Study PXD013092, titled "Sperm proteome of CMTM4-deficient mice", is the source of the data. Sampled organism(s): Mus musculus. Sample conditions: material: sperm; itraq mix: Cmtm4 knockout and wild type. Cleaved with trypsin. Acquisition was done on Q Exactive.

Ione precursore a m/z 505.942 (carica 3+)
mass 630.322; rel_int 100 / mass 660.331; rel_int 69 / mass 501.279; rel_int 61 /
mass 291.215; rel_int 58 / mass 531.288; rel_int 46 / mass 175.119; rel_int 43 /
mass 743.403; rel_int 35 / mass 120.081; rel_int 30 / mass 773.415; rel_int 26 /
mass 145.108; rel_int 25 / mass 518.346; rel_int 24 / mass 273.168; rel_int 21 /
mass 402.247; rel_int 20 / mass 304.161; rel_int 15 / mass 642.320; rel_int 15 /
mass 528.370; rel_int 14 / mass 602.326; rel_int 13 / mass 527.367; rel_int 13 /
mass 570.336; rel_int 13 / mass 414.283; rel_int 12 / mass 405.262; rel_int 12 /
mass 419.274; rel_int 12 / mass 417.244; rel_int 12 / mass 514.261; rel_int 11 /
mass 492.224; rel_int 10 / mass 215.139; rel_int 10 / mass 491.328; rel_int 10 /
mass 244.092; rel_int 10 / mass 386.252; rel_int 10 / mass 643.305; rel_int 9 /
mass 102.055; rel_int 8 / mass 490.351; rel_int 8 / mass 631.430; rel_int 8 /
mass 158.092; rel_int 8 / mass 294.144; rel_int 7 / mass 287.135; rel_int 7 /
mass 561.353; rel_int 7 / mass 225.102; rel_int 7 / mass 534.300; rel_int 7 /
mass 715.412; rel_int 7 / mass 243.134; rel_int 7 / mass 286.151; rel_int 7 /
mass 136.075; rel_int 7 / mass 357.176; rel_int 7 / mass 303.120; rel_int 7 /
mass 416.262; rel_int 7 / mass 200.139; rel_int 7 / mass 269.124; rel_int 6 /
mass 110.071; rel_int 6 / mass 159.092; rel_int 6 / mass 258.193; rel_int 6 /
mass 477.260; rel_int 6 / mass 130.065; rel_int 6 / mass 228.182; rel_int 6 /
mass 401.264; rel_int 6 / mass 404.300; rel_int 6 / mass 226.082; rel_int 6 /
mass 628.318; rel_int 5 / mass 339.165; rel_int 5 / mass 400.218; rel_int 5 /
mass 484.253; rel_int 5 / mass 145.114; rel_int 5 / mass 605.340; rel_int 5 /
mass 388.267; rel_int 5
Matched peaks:
m/z 175.119: y1
m/z 304.161: y2
m/z 417.244: y3
m/z 531.288: y4
m/z 660.331: y5
m/z 773.415: y6
m/z 273.168: b1
m/z 386.252: b2
m/z 501.279: b3
m/z 630.322: b4
m/z 743.403: b5
m/z 158.092: y1-NH3
m/z 286.151: y2-H2O
m/z 287.135: y2-NH3
m/z 400.218: y3-NH3
m/z 514.261: y4-NH3
m/z 642.320: y5-H2O
m/z 643.305: y5-NH3
m/z 484.253: b3-NH3
m/z 602.326: a4
m/z 715.412: a5
m/z 215.139: int. EL-CO
m/z 226.082: int. EN-H2O
m/z 243.134: int. EL
m/z 244.092: int. EN
m/z 339.165: int. LEN-H2O
m/z 357.176: int. LEN
m/z 102.055: imm(E)
m/z 145.108: cleaved tag
Leading candidate: [iTRAQ4plex]-QLDELLENLER (prob. 99%)
PTMs: an iTRAQ 4-plex tag on the N-terminus | Elemental formula: C62[13C]3H110N17[15N]O23 | Matched intensity: 62% | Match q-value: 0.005 | Species: Mus musculus | Measured neutral mass: 1514.804 Da | Order not shown by the fragments: none